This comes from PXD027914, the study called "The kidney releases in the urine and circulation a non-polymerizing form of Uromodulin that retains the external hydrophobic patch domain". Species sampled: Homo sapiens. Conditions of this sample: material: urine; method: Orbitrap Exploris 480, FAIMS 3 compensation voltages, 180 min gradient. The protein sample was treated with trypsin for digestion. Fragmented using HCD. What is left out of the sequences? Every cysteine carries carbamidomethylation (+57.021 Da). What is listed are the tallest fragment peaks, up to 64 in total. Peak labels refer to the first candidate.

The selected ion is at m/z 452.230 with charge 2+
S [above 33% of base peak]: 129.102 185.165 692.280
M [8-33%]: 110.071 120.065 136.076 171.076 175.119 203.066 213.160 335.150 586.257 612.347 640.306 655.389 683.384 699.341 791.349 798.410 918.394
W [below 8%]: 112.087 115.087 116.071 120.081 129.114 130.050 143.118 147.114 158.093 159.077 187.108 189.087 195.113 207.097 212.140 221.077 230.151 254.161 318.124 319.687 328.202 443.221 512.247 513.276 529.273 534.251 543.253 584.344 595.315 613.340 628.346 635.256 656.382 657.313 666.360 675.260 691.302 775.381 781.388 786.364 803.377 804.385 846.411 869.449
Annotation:
a2	185.165
b5	612.347
a6	655.389
b7	798.410
b6	683.384
b2	213.160
y2-H2O	203.066
y6	691.302
y2	221.077
y7	804.385
b5-NH3	595.315
Imm-R-NH3	112.087
Imm-R	129.114
int(LREN)	513.276
prec-H2O^2	443.221
b7-NH3	781.388
b6-NH3	666.360
Matches:
1. VLRENADS, probability 98%
Molecular formula: C36H62N12O15; Explained intensity: 26%; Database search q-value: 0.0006; Cleavage: one end was not made by the enzyme